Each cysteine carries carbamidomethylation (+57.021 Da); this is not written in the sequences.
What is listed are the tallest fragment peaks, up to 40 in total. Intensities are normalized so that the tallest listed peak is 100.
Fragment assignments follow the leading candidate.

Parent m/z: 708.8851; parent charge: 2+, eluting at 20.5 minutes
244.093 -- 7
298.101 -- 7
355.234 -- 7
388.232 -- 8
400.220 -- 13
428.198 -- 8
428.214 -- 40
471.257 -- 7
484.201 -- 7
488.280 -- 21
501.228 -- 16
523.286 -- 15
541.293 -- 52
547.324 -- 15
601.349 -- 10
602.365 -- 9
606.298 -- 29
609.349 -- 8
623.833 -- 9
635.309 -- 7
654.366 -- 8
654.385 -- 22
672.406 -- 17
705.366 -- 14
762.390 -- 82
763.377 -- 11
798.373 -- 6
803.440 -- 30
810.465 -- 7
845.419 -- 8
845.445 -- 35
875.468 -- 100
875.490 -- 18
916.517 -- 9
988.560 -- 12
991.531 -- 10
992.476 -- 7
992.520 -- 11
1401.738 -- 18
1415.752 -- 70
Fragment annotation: 488.280 [y5] | 672.406 [y7] | 803.440 [y8] | 916.517 [y9] | 523.286 [y10²⁺] | 501.228 [b5] | 471.257 [y5-NH3] | 484.201 [b5-NH3] | 798.373 [b8-H2O]
Peptide call: SVANELMALGNVAK, probability 0.90
Calculated monoisotopic mass: 1415.7442 Da; Precursor error: +8.0 ppm; Share of listed intensity explained: 16%; Bond coverage: 5 of 13; Protein match: Flavin carrier protein 1 (FLC1, Q08967); Observed mass: 1415.756 Da

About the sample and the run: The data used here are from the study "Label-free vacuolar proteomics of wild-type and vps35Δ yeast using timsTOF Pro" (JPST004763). In terms of species, the sample is from Saccharomyces cerevisiae. Recorded for this sample: strain: BY4741; material: isolated vacuoles; genotype: vps35 deletion; time: stationary phase. The proteins underwent trypsin digestion. Mass spectrometer: timsTOF Pro.